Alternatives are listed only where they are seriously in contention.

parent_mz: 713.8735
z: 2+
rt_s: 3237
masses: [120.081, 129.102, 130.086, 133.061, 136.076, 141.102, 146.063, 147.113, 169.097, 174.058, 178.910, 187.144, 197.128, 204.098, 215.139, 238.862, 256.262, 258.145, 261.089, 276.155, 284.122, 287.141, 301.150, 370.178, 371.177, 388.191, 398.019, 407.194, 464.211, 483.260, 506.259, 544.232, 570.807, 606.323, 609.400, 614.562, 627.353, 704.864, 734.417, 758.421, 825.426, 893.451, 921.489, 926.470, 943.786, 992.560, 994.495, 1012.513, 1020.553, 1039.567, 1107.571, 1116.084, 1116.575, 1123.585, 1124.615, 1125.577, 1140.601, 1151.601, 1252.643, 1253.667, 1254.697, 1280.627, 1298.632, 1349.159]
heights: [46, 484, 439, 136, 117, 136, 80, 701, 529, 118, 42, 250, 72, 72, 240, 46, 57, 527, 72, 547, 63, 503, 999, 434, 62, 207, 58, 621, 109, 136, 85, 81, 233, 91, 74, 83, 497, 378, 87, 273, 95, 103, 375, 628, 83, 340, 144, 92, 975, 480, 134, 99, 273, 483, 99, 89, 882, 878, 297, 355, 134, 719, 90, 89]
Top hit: (+42.01)-MLTLTRYVMEK - 99%
Elemental formula: C63H107N15O18S2
Monoisotopic mass: 1425.7360 Da
Bonds covered: 10 of 10
Identified fragments:
1020.553	b8
1140.601	y9
1151.601	b9
1280.627	b10
147.113	y1
926.470	y7
407.194	y3
276.155	y2
258.145	y2-H2O
287.141	b2
627.353	y10^2
129.102	y1-H2O
1123.585	y9-NH3
1039.567	y8
130.086	y1-NH3
370.178	b3-H2O
704.864	precursor-H2O^2
921.489	b7
992.560	a8
1252.643	a10
758.421	b6
187.144	int(LT-CO)
215.139	int(LT)
570.807	y9^2
388.191	b3
483.260	b4-H2O
174.058	b1
136.076	imm(Y)
825.426	y6
506.259	y4
146.063	a1
197.128	int(LT-H2O)
261.089	int(ME)

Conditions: Sample: Homo sapiens. Peptide fragmentation: HCD.